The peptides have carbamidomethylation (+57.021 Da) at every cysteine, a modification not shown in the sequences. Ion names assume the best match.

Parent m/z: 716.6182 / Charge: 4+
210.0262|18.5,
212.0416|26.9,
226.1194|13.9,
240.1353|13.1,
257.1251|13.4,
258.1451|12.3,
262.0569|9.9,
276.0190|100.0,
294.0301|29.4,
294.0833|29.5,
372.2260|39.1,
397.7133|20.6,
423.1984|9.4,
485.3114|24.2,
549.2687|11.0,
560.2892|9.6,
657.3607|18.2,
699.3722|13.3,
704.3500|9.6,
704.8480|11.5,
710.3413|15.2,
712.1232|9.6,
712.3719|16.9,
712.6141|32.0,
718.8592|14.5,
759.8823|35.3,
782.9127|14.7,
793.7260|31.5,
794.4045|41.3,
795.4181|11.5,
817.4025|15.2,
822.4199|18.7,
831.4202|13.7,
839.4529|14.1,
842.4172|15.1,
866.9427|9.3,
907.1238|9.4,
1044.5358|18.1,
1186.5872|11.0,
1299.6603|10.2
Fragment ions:
y3 372.2260
b22(3+) 793.7260
y4 485.3114
y7(2+) 397.7133
y6 657.3607
parent-17(4+) 712.3719
y14(2+) 782.9127
y13(2+) 718.8592
y15(2+) 839.4529
int. PQ 226.1194
b23(3+) 831.4202
b6 699.3722
b2-18 240.1353
b2 258.1451
b10-18(2+) 549.2687
b11 1186.5872
b12 1299.6603
parent-18(4+) 712.1232
int. LHGD 423.1984
Match: KEAQELSQNSAIKQDAQSLHGDIPQK, probability 0.90
Modifications: none | Formula: C120H199N37O44 | Mass error: -1.2 ppm | Matched intensity: 39% | Cleavages seen: 9 of 25 | Protein match: Nucleolar RNA helicase 2 (DDX21, Q9NR30) | Residues: 449-474 | Taxon: Homo sapiens | Order not fixed by the main ion series: K1-E2, A3-L6, S7-A11, Q14-L19, G21-D22, P24-K26

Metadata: In terms of species, the sample is from Homo sapiens. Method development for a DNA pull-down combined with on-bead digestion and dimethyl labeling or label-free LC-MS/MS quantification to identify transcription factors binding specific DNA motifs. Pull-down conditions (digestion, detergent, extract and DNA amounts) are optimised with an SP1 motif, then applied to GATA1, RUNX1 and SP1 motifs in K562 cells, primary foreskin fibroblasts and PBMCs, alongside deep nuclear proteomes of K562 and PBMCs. Experimental condition: treatment: SP1 motif DNA; method: label-free; reduction/alkylation: DTT and iodoacetamide. Proteolytic enzyme: trypsin. The peptide ions were fragmented by HCD.